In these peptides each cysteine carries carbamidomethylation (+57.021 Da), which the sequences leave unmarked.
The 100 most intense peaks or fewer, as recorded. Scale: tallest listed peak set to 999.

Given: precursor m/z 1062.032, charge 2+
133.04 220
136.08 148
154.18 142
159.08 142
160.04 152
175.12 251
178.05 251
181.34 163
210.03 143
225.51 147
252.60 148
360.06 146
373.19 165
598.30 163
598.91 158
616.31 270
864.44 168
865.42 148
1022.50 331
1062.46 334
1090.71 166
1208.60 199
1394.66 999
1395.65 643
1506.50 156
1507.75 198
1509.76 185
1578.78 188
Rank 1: VLCATAIGESVSAAQQQAYR, 90%
PTMs: only the fixed ones
Theoretical neutral mass: 2122.0477 Da
Bonds covered: 8 of 19
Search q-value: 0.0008
Explained peaks: 133.04: imm. C(cam), 136.08: imm. Y, 159.08: int(SA), 175.12: y(1), 373.19: b(3), 598.30: b(6)-H2O, 616.31: b(6), 864.44: y(7), 1022.50: y(9), 1208.60: y(11), 1394.66: y(13), 1507.75: y(14), 1578.78: y(15)

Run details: Proteins were digested with trypsin. The spectra were recorded on Orbitrap Fusion. These are deconvoluted peaks, so an ion of higher charge, the precursor included, can appear at its 1+ m/z.